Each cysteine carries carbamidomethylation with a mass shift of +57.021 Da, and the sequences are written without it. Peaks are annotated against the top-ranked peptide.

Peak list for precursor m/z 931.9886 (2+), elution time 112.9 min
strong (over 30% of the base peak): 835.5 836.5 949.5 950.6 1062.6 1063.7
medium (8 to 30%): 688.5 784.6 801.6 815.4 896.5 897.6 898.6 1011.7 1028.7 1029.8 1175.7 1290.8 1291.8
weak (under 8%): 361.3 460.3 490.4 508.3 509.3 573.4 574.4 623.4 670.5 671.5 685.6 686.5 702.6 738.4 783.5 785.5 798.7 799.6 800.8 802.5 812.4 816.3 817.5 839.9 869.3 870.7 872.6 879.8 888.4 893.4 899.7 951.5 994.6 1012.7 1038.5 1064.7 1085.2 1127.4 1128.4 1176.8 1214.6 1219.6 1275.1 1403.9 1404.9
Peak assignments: 835.5 is y7+, 949.5 is y8+, 1062.6 is y9+, 836.5 is y7+ isotope, 950.6 is y8+ isotope, 1063.7 is y9+ isotope, 1290.8 is y11+, 801.6 is b7+, 784.6 is b7-NH3+, 897.6 is b8-NH3+, 1291.8 is y11+ isotope, 1028.7 is b9+, 896.5 is b8-H2O+, 898.6 is b8-NH3+ isotope, 1029.8 is b9+ isotope, 688.5 is b6+, 1175.7 is y10+, 1011.7 is b9-NH3+, 573.4 is b5+, 785.5 is b7-NH3+ isotope, 623.4 is y5+, 460.3 is b4+, 508.3 is y4+, 1176.8 is y10+ isotope, 802.5 is b7+ isotope, 738.4 is y6+, 1403.9 is y12+, 361.3 is y3+, 1404.9 is y12+ isotope, 783.5 is b7-H2O+, 702.6 is y12++, 1012.7 is b9-NH3+ isotope, 490.4 is y4-H2O+, 671.5 is b6-NH3+, 670.5 is b6-H2O+
Possible sequences:
1. VVNFIDILNPDDFSVR (99%)
Modified residues: none; Elemental formula: C85H131N21O26; Matched intensity: 82%; Bonds covered: 10 of 15; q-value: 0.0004; From protein: Replicative DNA helicase (dnaC, Q5ZZP3); Location: 26-41; Order not shown by the fragments: V1-F4, S14-R16

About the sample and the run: Species listed for the study: Mesomycoplasma hyopneumoniae 232 and Mycoplasma feriruminatoris. Washed cell pellets lysed in urea or SDS (FASP) buffer, reduced, alkylated, digested with Lys-C then trypsin, C18 desalted; nanoLC C18 120 min gradient on LTQ-Orbitrap Velos Pro, positive DDA top-20 CID. Experimental condition: strain: 232; material: cells; medium: Hayflick medium without glucose with 0.5% sodium pyruvate; time: 48 h growth. Peptides were generated by digestion with trypsin. For these measurements the instrument was LTQ Orbitrap Velos and fragmentation was done by CID. Fragment m/z values are accurate only to about 0.5.